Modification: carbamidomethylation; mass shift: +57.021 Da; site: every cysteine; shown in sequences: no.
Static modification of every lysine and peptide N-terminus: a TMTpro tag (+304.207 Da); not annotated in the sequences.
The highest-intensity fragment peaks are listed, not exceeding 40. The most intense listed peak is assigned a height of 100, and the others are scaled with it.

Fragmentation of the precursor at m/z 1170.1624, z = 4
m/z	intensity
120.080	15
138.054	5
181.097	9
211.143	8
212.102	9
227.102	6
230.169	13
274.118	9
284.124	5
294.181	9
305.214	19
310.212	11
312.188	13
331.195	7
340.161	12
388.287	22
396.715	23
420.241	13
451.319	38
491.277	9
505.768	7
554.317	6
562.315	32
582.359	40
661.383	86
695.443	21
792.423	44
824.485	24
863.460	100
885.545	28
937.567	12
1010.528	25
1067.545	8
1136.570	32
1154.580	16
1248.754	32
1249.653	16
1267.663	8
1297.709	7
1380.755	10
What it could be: {"DAAVMAFGSILEGPEPNQLKPLVIQAMPTLIELMK": "99%"}
Modified residues: only the fixed ones; Molecular formula: C194[13C]21H357N43[15N]6O58S3; Mass error: +0.5 ppm; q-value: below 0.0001; Measured neutral mass: 4676.620 Da; Residues whose order the peaks leave open: E12-M27, P28-L30
Peak labels: imm. F (120.08), PL internal (211.14), PN internal (212.10), PE internal (227.10), EGP internal (284.12), intact tag (305.21), PLV internal (310.21), PNQ internal (340.16), b1 (420.24), y1 (451.32), b2 (491.28), PTLIE internal (554.32), b3 (562.32), y2 (582.36), b4 (661.38), y3 (695.44), b5 (792.42), y4 (824.49), b6 (863.46), PNQLK internal (885.55), y5 (937.57), b7 (1010.53), b8 (1067.55), b9-H2O (1136.57), b9 (1154.58), y8 (1248.75), b10-H2O (1249.65), b10 (1267.66), b11 (1380.76)

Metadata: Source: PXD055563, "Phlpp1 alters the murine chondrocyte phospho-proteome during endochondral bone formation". The origin of the sample is Mus musculus. Sample conditions: material: chondrocytes; extract: total protein (unenriched); fraction: 09. The proteins were cleaved with trypsin. Measurements were performed with Orbitrap Fusion Lumos as the instrument.